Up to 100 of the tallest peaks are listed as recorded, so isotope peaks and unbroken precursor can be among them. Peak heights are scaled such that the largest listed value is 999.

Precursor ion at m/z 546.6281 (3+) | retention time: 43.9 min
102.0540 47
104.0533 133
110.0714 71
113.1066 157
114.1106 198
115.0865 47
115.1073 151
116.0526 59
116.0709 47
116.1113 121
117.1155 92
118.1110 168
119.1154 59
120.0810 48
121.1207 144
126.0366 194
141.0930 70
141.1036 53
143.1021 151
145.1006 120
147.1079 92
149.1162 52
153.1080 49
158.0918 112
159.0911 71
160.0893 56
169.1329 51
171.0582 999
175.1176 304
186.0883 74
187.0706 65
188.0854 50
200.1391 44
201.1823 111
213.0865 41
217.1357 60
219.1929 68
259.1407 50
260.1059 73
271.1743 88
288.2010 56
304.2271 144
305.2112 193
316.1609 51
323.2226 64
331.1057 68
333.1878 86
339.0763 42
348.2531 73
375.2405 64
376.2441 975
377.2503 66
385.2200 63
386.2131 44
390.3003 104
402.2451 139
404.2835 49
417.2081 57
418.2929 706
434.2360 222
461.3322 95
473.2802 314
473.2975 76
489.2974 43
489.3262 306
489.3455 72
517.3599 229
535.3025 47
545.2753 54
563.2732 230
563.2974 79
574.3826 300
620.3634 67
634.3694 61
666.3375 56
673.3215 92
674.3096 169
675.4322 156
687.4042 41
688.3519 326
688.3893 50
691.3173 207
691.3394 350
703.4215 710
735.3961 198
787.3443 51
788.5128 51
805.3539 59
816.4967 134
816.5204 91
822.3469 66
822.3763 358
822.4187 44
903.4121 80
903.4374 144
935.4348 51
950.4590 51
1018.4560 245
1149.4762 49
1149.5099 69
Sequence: [iTRAQ8plex]-LVGEIMQETGTR
Confidence in the match: almost certain, 99%
Chemical formula: C62[13C]7H120N19[15N]O23S
Calculated monoisotopic mass: 1636.8761 Da
Cleavages seen: 10 of 11
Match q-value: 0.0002
Measured neutral mass: 1636.862 Da
Order not shown by the fragments: G10-T11
Annotation: immonium E 102.0540, immonium M 104.0533, reporter 113.1066, reporter 114.1106, reporter 115.1073, reporter 116.1113, reporter 117.1155, reporter 118.1110, reporter 119.1154, reporter 121.1207, y1-NH3 158.0918, y1 175.1176, y2-NH3 259.1407, intact tag 305.2112, y3-NH3 316.1609, y3 333.1878, a1 390.3003, y4-NH3 417.2081, b1 418.2929, y4 434.2360, b2 517.3599, y5 563.2732, b3 574.3826, y6-H2O 673.3215, y6-NH3 674.3096, a4 675.4322, y6 691.3394, b4 703.4215, a5 788.5128, y7-NH3 805.3539, b5 816.5204, y7 822.3763

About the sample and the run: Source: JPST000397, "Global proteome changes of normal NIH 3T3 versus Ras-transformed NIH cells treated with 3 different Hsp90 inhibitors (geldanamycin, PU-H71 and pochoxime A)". Source organism: Mus musculus. The sample: material: cultured fibroblast cells; time: 24 h treatment; medium: DMEM with 10% fetal bovine serum; mixed in run: normal NIH-3T3 and Ras-transformed NIH-3T3 cells treated with vehicle (DMSO), geldanamycin, PU-H71 or pochoxime A. Protein cleavage by trypsin. Analysis was carried out on TripleTOF 5600.